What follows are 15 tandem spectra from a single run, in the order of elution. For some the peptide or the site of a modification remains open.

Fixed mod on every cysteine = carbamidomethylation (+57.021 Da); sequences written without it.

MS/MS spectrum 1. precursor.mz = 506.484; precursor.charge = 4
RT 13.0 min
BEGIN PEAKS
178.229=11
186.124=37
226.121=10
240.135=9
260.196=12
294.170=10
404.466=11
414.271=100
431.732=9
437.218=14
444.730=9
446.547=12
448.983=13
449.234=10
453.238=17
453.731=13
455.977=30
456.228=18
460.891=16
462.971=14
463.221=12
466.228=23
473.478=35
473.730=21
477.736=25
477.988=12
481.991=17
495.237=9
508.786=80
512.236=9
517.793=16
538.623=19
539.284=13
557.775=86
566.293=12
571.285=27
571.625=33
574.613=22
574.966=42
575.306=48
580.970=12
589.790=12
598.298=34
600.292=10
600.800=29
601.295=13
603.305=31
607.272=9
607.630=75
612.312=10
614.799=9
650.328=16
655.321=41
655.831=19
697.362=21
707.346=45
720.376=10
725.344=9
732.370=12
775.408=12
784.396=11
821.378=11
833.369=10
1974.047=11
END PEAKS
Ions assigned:
- 260.196: y2
- 414.271: y4
- 821.378: y7
- 557.775: y9++
- 508.786: y9-H3PO4++
- 566.293: y10-H3PO4++
- 833.369: b14-H3PO4++
- 186.124: a2
- 481.991: parent-H3PO4++++
Peptide: NVS[+79.9663]ERKDHRPET[+79.9663]PGIK
Probability: 90%
Taxon: Mus musculus

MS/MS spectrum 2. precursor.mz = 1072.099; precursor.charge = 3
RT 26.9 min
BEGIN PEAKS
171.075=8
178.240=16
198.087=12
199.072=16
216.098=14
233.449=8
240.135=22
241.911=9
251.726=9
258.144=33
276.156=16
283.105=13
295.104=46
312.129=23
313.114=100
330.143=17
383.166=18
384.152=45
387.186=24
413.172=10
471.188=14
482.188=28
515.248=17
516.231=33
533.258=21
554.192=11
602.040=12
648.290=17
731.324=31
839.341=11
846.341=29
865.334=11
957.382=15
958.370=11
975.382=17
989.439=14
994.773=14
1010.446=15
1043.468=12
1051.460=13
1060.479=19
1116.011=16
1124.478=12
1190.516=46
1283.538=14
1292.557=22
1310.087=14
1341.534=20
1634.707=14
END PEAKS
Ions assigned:
- 276.156: y2
- 533.258: y4
- 648.290: y5
- 216.098: b2
- 330.143: b3
- 1341.534: b23++
- 258.144: y2-H2O
- 387.186: y3-H2O
- 515.248: y4-H2O
- 516.231: y4-NH3
- 731.324: y6-H3PO4
- 846.341: y7-H3PO4
- 975.382: y8-H3PO4
- 1190.516: y10-H3PO4
- 1010.446: y17-H3PO4++
- 198.087: b2-H2O
- 199.072: b2-NH3
- 312.129: b3-H2O
- 313.114: b3-NH3
- 383.166: b4-H2O
- 384.152: b4-NH3
- 471.188: b5-NH3
- 1292.557: b23-H3PO4++
- 554.192: int(KEDT[+79.9663])
Peptide: QSNASS[+79.9663]DVEVEEKETNVSKEDT[+79.9663]DQEEK
Probability: 65%
Not ruled out: QSNASSDVEVEEKET[+79.9663]NVSKEDT[+79.9663]DQEEK (confidence 15%); QSNAS[+79.9663]SDVEVEEKETNVSKEDT[+79.9663]DQEEK (confidence 5%); anything else (confidence 15%)
The peaks do not settle the modification site.
Taxon: Mus musculus

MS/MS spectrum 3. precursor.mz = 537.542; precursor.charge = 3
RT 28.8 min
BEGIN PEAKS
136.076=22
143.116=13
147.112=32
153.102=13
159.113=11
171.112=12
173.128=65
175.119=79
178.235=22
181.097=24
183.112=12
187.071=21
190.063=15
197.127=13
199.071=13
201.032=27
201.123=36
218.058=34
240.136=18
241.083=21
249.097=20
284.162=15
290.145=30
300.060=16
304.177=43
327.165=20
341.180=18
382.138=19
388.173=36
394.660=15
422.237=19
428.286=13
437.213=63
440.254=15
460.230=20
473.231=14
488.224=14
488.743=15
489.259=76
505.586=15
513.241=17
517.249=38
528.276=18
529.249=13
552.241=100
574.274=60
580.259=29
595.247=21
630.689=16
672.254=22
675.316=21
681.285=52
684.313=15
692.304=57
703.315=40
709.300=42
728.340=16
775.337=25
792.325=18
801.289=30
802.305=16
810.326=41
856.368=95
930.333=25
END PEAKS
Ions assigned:
- 175.119: y1
- 290.145: y2
- 437.213: y3
- 552.241: y4
- 681.285: y5
- 810.326: y6
- 304.177: b2
- 672.254: b6
- 801.289: b7
- 930.333: b8
- 460.230: b4-H3PO4
- 517.249: b5-H3PO4
- 574.274: b6-H3PO4
- 703.315: b7-H3PO4
Peptide: RFS[+79.9663]SGGEEEDFDR
Probability: 60%
Not ruled out: RFSS[+79.9663]GGEEEDFDR (confidence 35%)
The peaks do not settle the modification site.
Taxon: Mus musculus

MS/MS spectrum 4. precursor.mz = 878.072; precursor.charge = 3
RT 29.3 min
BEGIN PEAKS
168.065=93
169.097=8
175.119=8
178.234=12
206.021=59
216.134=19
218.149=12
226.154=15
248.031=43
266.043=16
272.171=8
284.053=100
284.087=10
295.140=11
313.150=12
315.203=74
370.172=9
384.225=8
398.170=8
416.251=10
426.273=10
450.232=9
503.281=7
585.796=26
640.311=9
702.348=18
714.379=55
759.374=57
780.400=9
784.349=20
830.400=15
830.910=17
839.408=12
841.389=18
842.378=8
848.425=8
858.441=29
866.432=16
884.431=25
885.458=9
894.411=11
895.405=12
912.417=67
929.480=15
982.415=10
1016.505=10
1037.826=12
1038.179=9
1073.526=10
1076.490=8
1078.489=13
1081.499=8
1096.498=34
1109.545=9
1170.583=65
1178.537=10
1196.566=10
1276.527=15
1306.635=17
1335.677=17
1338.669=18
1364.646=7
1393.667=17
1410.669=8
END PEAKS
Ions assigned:
- 175.119: y1
- 272.171: y2
- 702.348: y7
- 759.374: y8
- 858.441: y9
- 929.480: y10
- 1016.505: y11
- 1073.526: y12
- 1170.583: y13
- 585.796: y13++
- 1338.669: y15
- 398.170: b5-H3PO4
- 1196.566: b14-H3PO4
- 1276.527: b14-H2O
- 1364.646: b16-H3PO4
- 295.140: int(SQP-H2O)
- 313.150: int(SQP)
- 384.225: int(GKPT)
Peptide: [+42.0106]-ASGS[+79.9663]AGKPTGEAASPAPGSAVGGASSQPR
Probability: 40%
Not ruled out: [+42.0106]-ASGSAGKPTGEAAS[+79.9663]PAPGSAVGGASSQPR (confidence 20%); [+42.0106]-AS[+79.9663]GSAGKPTGEAASPAPGSAVGGASSQPR (confidence 15%); [+42.0106]-ASGSAGKPT[+79.9663]GEAASPAPGSAVGGASSQPR (confidence 10%)
The peaks do not settle the modification site.
Taxon: Mus musculus

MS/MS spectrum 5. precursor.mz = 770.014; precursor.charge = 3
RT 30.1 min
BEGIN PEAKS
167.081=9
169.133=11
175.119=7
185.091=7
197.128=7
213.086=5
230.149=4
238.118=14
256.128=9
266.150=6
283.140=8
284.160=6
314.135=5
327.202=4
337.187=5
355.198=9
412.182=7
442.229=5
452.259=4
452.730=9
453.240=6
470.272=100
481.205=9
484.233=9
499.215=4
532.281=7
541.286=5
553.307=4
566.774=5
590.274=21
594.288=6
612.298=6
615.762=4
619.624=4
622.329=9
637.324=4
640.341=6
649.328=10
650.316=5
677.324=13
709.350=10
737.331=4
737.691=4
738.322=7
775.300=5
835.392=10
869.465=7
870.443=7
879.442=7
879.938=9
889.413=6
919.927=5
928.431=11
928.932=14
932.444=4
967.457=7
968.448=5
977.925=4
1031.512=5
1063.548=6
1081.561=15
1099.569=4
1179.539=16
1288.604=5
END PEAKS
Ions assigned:
- 175.119: y1
- 470.272: y4
- 738.322: y6
- 967.457: y8
- 484.233: y8++
- 1179.539: y10
- 590.274: y10++
- 197.128: b2
- 284.160: b3
- 355.198: b4
- 637.324: b7
- 452.259: y4-H2O
- 453.240: y4-NH3
- 553.307: y5-H3PO4
- 640.341: y6-H3PO4
- 1081.561: y10-H3PO4
- 541.286: y10-H3PO4++
- 928.431: y17-H3PO4++
- 266.150: b3-H2O
- 337.187: b4-H2O
- 835.392: b9-H3PO4
- 932.444: b10-H3PO4
- 1031.512: b11-H3PO4
- 169.133: a2
- 327.202: a4
- 167.081: int(PS-H2O)
- 185.091: int(PS)
- 213.086: int(PD)
- 230.149: int(TK)
- 238.118: int(PSA-H2O)
- 256.128: int(PSA)
- 283.140: int(PGQ)
- 314.135: int(PDT)
- 412.182: int(PGQE)
- 442.229: int(PDTK)
- 928.932: y17-H3PO4++ M+1
Peptide: VPSAPGQES[+79.9663]PVPDTKST[+79.9663]PPTR
Probability: 85%
Not ruled out: VPSAPGQES[+79.9663]PVPDTKS[+79.9663]TPPTR (confidence 15%)
The peaks do not settle the modification site.
Taxon: Mus musculus

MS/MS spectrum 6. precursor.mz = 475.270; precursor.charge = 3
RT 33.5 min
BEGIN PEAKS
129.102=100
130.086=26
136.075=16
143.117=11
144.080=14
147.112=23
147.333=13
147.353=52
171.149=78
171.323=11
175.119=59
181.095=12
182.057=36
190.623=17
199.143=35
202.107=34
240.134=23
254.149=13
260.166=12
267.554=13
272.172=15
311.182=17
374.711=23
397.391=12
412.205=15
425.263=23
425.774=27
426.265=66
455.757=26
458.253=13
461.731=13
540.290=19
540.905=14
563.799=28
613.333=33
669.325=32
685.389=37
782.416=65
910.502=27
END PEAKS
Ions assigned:
- 175.119: y1
- 425.263: y3
- 540.290: y4
- 669.325: y5
- 782.416: y6
- 910.502: y7
- 455.757: y7++
- 563.799: y9++
- 613.333: y10++
- 199.143: b2
- 171.149: a2
Peptide: VVVSEKLEDLHR
Probability: 99%
Taxon: Mus musculus

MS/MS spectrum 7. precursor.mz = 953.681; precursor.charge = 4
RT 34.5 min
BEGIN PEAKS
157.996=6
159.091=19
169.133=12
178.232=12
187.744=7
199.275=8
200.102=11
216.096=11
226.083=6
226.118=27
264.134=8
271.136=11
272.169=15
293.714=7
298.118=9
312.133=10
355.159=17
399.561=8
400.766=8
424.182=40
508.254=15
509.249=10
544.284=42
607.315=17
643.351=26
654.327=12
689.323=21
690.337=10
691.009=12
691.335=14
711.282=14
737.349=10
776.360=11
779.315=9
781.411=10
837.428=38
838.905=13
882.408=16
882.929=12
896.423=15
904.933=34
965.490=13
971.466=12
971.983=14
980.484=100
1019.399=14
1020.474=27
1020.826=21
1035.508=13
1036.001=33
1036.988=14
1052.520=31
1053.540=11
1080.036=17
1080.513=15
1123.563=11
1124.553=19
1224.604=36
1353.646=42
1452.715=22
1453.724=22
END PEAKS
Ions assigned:
- 272.169: y2
- 544.284: y5
- 643.351: y6
- 837.428: y8
- 965.490: y9
- 1052.520: y10
- 1123.563: y11
- 1224.604: y12
- 1353.646: y13
- 1452.715: y14
- 838.905: y16++
- 980.484: y19++
- 1080.036: y21++
- 1019.399: b9
- 264.134: y5-NH3++
- 1035.508: y10-NH3
- 971.466: y19-H2O++
- 971.983: y19-NH3++
- 1036.001: y20-NH3++
- 312.133: b3-H2O
- 200.102: int(QA)
- 216.096: int(SQ)
- 226.118: int(PQ)
- 355.159: int(PQE)
- 508.254: int(PVSSH)
- 607.315: int(PVSSHV)
- 1453.724: y14 M+1
Peptide: MTPQES[+79.9663]PPASSSSSQAAQPVSSHVETASQGHVGSQPR
Probability: 35%
Not ruled out: MT[+79.9663]PQESPPASSSSSQAAQPVSSHVETASQGHVGSQPR (confidence 20%); MTPQESPPASSSSS[+79.9663]QAAQPVSSHVETASQGHVGSQPR (confidence 5%); MTPQESPPAS[+79.9663]SSSSQAAQPVSSHVETASQGHVGSQPR (confidence 5%); anything else (confidence 35%)
The peaks do not settle the modification site.

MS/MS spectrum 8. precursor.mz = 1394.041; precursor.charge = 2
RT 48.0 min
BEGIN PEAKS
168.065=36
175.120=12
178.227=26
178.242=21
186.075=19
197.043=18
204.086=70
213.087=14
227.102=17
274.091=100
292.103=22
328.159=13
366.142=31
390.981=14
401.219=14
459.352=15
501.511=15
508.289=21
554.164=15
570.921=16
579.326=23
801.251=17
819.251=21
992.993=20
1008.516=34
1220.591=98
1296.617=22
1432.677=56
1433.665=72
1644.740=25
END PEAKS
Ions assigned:
- 175.120: y1
- 508.289: y4
- 579.326: y5
- 1008.516: y9
- 1220.591: y11
- 1432.677: y13
- 1644.740: y15
- 819.251: b7-H3PO4
Peptide: S[+79.9663]CEEESDPEPDPDPDTQAEAYVAR
Probability: 55%
Not ruled out: SCEEES[+79.9663]DPEPDPDPDTQAEAYVAR (confidence 30%)
The peaks do not settle the modification site.
Taxon: Mus musculus

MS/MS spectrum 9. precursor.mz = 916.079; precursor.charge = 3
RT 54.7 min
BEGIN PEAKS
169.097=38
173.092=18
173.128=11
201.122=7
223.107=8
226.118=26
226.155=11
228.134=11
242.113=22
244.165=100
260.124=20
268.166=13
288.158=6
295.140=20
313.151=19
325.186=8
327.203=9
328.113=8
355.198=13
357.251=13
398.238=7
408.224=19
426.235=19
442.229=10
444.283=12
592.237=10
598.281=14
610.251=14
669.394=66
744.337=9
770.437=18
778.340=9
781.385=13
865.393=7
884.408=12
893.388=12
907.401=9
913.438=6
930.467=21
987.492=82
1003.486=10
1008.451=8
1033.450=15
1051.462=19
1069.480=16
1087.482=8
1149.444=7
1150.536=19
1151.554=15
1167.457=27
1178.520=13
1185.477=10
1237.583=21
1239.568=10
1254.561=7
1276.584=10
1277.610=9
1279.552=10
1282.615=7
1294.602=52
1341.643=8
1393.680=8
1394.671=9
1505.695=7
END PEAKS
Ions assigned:
- 244.165: y2
- 357.251: y3
- 444.283: y4
- 669.394: y6
- 770.437: y7
- 930.467: y8
- 987.492: y9
- 1150.536: y10
- 1237.583: y11
- 1294.602: y12
- 1393.680: y13
- 781.385: y15++
- 173.092: b2
- 260.124: b3
- 1185.477: b12
- 226.155: y2-H2O
- 913.438: y8-NH3
- 1276.584: y12-H2O
- 1178.520: y23-H2O++
- 242.113: b3-H2O
- 355.198: b4-H2O
- 442.229: b5-H2O
- 1087.482: b12-H3PO4
- 1167.457: b12-H2O
- 169.097: int(PA)
- 173.128: int(SI-CO)
- 201.122: int(SI)
- 226.118: int(PQ)
- 228.134: int(AVG)
- 268.166: int(PAV)
- 295.140: int(PQS-H2O)
- 313.151: int(PQS)
- 325.186: int(PAVG)
- 426.235: int(PQSL)
- 1394.671: y13 M+1
Peptide: TASISSS[+79.9663]PSEGTPAVGSYGCTPQSLPK
Probability: 60%
Not ruled out: TASISSSPS[+79.9663]EGTPAVGSYGCTPQSLPK (confidence 15%); TASISS[+79.9663]SPSEGTPAVGSYGCTPQSLPK (confidence 10%); TASIS[+79.9663]SSPSEGTPAVGSYGCTPQSLPK (confidence 5%)
The peaks do not settle the modification site.
Taxon: Mus musculus

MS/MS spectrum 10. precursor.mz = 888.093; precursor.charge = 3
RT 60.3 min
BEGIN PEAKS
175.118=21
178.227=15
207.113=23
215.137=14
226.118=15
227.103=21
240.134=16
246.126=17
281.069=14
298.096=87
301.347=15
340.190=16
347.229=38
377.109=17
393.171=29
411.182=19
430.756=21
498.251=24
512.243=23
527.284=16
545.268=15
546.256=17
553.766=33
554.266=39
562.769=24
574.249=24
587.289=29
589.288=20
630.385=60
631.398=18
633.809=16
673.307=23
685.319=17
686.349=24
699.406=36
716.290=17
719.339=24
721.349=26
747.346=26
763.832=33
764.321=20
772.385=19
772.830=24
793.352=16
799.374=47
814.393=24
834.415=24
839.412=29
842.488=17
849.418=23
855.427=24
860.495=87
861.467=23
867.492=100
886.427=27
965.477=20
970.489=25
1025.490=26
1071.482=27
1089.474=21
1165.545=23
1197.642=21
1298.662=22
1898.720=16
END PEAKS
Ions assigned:
- 347.229: y3
- 630.385: y6
- 965.477: y9
- 298.096: b2
- 411.182: b3
- 574.249: b4
- 673.307: b5
- 772.385: b6
- 886.427: b8
- 512.243: b9++
- 562.769: b10++
- 633.809: b12++
- 215.137: y4-NH3++
- 699.406: y7-H3PO4
- 867.492: y9-H3PO4
- 1197.642: y12-H3PO4
- 1298.662: y13-H3PO4
- 393.171: b3-H2O
- 553.766: b10-H2O++
- 589.288: b11-H2O++
- 855.427: parent-H3PO4+++
- 554.266: b10-H2O++ M+1
Peptide: HCLYVVGGHTAATGCLPAS[+79.9663]PSVSLK
Probability: 99%
Taxon: Mus musculus

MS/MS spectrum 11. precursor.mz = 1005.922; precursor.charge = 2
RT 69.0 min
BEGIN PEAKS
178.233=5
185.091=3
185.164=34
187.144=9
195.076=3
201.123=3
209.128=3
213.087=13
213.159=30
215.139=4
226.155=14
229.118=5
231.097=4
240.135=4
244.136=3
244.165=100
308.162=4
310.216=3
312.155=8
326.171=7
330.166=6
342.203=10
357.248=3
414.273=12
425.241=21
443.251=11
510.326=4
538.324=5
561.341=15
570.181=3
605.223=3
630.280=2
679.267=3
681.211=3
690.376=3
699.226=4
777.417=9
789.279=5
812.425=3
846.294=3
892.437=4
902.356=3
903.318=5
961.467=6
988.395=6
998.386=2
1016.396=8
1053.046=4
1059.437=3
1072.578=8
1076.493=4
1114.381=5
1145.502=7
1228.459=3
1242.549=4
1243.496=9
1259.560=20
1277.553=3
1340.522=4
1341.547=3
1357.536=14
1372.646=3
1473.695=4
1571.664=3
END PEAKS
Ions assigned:
- 244.165: y2
- 357.248: y3
- 414.273: y4
- 561.341: y5
- 690.376: y6
- 777.417: y7
- 892.437: y8
- 1059.437: y9
- 213.159: b2
- 342.203: b3
- 443.251: b4
- 226.155: y2-H2O
- 961.467: y9-H3PO4
- 1076.493: y10-H3PO4
- 1243.496: y11-H3PO4
- 1357.536: y12-H3PO4
- 679.267: y12-H3PO4++
- 1571.664: y14-H3PO4
- 425.241: b4-H2O
- 538.324: b5-H2O
- 185.164: a2
- 187.144: int(TI-CO)
- 201.123: int(VE-CO)
- 213.087: int(ET-H2O)
- 215.139: int(TI)
- 229.118: int(VE)
- 231.097: int(ET)
- 312.155: int(VET-H2O)
- 330.166: int(VET)
Peptide: IVETINS[+79.9663]DS[+79.9663]DSEFGIPK
Probability: 99%
Taxon: Mus musculus

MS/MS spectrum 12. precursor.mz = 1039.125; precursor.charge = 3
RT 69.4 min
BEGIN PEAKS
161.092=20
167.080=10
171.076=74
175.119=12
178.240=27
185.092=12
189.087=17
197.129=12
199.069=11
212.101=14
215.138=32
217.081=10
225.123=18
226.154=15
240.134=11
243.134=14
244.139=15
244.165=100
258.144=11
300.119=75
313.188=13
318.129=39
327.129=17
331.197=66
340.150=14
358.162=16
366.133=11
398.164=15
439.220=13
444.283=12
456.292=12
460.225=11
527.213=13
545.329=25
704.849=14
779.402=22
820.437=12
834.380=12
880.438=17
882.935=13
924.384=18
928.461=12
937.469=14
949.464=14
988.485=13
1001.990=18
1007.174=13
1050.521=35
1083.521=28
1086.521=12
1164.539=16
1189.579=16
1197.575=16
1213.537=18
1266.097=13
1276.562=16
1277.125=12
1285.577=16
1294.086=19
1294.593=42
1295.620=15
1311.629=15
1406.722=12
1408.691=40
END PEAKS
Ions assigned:
- 244.165: y2
- 331.197: y3
- 444.283: y4
- 545.329: y5
- 1213.537: y21++
- 189.087: b2
- 318.129: b3
- 226.154: y2-H2O
- 313.188: y3-H2O
- 779.402: y15-H3PO4++
- 1294.086: y24-H3PO4++
- 171.076: b2-H2O
- 300.119: b3-H2O
- 161.092: a2
- 167.080: int(SP-H2O)
- 185.092: int(SP)
- 197.129: int(TI-H2O)
- 199.069: int(DT-H2O)
- 215.138: int(TI)
- 217.081: int(DT)
- 225.123: int(EL-H2O)
- 240.134: int(LGS-H2O)
- 243.134: int(EL)
- 244.139: int(SR)
- 258.144: int(LGS)
- 1294.593: y24-H3PO4++ M+1
Peptide: STELGSDYYELSDSRGSAQES[+79.9663]LDTISPK
Probability: 75%
Not ruled out: STELGSDYYELSDSRGS[+79.9663]AQESLDTISPK (confidence 5%); anything else (confidence 20%)
The peaks do not settle the modification site.
Taxon: Mus musculus

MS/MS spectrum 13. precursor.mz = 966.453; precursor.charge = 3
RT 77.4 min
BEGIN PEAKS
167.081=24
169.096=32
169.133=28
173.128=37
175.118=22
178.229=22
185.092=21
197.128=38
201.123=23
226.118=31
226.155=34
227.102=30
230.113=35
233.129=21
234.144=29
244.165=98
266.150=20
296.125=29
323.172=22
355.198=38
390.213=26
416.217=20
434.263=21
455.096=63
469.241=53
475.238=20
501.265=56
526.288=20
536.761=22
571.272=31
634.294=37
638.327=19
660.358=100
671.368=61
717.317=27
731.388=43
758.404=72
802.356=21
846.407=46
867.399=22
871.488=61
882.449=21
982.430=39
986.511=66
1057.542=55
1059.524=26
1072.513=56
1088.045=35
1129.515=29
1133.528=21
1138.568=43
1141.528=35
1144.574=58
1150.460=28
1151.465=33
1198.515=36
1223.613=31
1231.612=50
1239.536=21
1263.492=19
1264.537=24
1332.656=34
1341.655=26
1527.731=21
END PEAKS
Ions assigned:
- 234.144: y2
- 434.263: y4
- 660.358: y6
- 731.388: y7
- 846.407: y8
- 1072.513: y10
- 536.761: y10++
- 1239.536: y11
- 201.123: b2
- 416.217: b5
- 1141.528: y11-H3PO4
- 571.272: y11-H3PO4++
- 1341.655: y13-H3PO4
- 469.241: b6-H2O
- 1527.731: b16-H2O
- 173.128: a2
- 226.118: int(GAP)
- 230.113: int(TGA)
- 526.288: int(PVIES)
Peptide: SLGTGAPVIESPYGESIS[+79.9663]PEDAPESISK
Probability: 90%
Taxon: Mus musculus

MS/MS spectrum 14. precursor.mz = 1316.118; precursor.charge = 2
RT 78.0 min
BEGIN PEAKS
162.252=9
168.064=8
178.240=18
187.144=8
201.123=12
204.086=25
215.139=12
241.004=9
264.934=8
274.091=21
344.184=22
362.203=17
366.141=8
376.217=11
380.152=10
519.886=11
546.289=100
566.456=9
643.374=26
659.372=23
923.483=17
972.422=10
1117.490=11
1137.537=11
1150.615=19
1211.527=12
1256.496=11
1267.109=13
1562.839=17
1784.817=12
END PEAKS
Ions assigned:
- 362.203: y3
- 546.289: y5
- 659.372: y6
- 923.483: y8
- 1150.615: y10
- 1562.839: y14
- 201.123: a2
- 187.144: int(LT-CO)
- 215.139: int(LT)
Peptide: DLTQSPEMS[+79.9663]PTTIQVTYLPSSQK
Probability: 45%
Not ruled out: DLTQS[+79.9663]PEMSPTTIQVTYLPSSQK (confidence 35%); anything else (confidence 20%)
The peaks do not settle the modification site.

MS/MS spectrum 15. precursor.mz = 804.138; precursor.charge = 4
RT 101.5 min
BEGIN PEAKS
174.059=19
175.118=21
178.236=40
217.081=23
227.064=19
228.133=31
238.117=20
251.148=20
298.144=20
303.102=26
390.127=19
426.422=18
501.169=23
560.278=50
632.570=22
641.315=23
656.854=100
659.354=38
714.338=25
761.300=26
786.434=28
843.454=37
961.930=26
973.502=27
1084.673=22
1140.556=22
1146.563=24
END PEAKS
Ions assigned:
- 175.118: y1
- 560.278: y6
- 659.354: y7
- 843.454: y9
- 656.854: y13++
- 174.059: b1
- 303.102: b2
- 390.127: b3
- 761.300: b6
- 501.169: b4-H2O
- 217.081: int(ES)
Peptide: [+42.0106]-MESELEALAPRPAS[+79.9663]PAEPPFQALVEAAGGR
Probability: 90%

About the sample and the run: The sample under study is from Mus musculus. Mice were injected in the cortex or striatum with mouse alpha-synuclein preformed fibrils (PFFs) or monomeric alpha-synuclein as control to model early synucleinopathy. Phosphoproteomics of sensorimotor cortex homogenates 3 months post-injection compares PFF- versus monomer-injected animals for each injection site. The sample was digested using trypsin. Instrument: Orbitrap Fusion Lumos, HCD.